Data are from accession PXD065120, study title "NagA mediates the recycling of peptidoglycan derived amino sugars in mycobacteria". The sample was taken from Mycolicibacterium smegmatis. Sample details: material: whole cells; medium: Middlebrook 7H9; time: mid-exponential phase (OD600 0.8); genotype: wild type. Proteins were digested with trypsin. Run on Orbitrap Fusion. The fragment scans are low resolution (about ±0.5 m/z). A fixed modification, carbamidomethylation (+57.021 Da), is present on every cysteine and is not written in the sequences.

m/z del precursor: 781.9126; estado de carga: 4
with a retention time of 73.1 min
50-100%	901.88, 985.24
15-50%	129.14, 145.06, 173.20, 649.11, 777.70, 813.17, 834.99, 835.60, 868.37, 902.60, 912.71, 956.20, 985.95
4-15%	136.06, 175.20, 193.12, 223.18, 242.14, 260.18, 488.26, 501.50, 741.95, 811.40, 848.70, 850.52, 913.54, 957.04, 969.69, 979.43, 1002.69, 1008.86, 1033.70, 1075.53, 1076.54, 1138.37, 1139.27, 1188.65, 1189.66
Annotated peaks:
- y1 +R, 175.20
- y10 2+, 649.11
- y17 2+, 912.71
- y21 2+, 1138.37
- y23 3+ +AR, 834.99
- y25 3+ +TV, 901.88
- y26 3+ +Y, 956.20
- y27 3+ +S, 985.24
- y28 3+ +A, 1008.86
- b2 +TA, 173.20
- b3 +S, 260.18
- b8, 850.52
- b11 +PLQ, 1188.65
- b3-H2O, 242.14
- a2, 145.06
- y6-H2O or y22 3+, 811.40
- y14 2+ or b17-H2O 2+, 813.17
- y15 2+ or b18-H2O 2+, 848.70
- immonium Y, 136.06
- b11 13C, 1189.66
Proposed sequence: TASYTVARPLQLGAAAAADRPDVQELFHR
Match confidence: confident, 99%
Also possible: none
Mods: none
Calculated mass: 3123.6214 Da
Backbone bonds with an ion: 10 of 28
Order not fixed by the main ion series: T5-V6, A7-R8, P9-Q11, G13-D19, R20-H28